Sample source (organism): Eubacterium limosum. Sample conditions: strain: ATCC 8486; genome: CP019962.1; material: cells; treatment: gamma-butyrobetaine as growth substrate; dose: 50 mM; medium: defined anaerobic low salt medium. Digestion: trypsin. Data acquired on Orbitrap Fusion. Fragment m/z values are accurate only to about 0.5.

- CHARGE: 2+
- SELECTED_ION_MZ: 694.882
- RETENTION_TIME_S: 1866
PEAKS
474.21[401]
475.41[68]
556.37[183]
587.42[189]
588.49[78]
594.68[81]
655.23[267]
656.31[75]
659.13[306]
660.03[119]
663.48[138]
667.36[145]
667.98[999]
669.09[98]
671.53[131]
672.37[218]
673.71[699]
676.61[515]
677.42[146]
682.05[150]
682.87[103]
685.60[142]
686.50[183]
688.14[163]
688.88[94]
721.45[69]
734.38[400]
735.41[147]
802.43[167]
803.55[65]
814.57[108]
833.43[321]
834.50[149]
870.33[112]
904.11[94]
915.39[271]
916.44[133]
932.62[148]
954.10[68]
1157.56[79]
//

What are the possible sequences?
VLDEVVFINQGR
Certainty: 0.99

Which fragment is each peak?
474.21 [y4] | 556.37 [b5] | 587.42 [y5] | 588.49 [y5 isotope] | 655.23 [b6] | 656.31 [b6 isotope] | 734.38 [y6] | 735.41 [y6 isotope] | 802.43 [b7] | 803.55 [b7 isotope] | 833.43 [y7] | 834.50 [y7 isotope] | 915.39 [b8 or y8-NH3] | 932.62 [y8] | 1157.56 [b10]

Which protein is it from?
ABC transporter ATP-binding protein (PTZ04_10310, A0ABT5UQG0), residues 193 to 204 (other genes whose proteins hold it: 2).

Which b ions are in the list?
b5, b6, b7 and b10.